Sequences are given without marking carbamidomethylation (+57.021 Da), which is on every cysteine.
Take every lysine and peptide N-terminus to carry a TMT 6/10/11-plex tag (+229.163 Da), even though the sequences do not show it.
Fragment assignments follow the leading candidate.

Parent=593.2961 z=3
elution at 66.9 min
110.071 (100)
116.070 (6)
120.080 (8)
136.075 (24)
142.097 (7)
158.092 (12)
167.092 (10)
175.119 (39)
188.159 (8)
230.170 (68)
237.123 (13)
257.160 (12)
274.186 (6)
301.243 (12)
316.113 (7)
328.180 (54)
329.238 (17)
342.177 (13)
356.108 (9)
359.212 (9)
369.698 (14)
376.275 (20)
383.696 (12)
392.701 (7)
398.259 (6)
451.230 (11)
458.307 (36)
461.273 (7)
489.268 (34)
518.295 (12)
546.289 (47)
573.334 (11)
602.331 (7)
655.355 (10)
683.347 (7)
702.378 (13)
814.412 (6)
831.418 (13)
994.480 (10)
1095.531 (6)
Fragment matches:
| m/z | ion |
|---|---|
| 175.119 | y1 |
| 274.186 | y2 |
| 458.307 | y4 |
| 573.334 | y5 |
| 702.378 | y6 |
| 831.418 | y7 |
| 994.480 | y8 |
| 1095.531 | y9 |
| 329.238 | b1 |
| 489.268 | b2 |
| 546.289 | b3 |
| 683.347 | b4 |
| 342.177 | b4^2+ |
| 392.701 | b5^2+ |
| 158.092 | y1-NH3 |
| 257.160 | y2-NH3 |
| 383.696 | b5-H2O^2+ |
| 301.243 | a1 |
| 461.273 | a2 |
| 518.295 | a3 |
| 655.355 | a4 |
| 316.113 | int EDA |
| 110.071 | immonium H |
| 136.075 | immonium Y |
| 230.170 | whole tag |
Best candidate: VCGHTYEEDAIVR [0.99]
Share of listed intensity explained: 74% | From protein: E3 SUMO-protein ligase NSE2 (NSMCE2, Q96MF7) | Organism: Homo sapiens | Neutral mass: 1776.866 Da | Order not shown by the fragments: A10-I11

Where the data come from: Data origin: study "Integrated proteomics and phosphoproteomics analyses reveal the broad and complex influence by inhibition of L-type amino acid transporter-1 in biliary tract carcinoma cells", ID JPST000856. Species sampled: Homo sapiens. Sample details: strain: KKU-100; material: biliary tract cancer cells; extract: whole proteome. The proteins underwent trypsin digestion. Acquired on Q Exactive.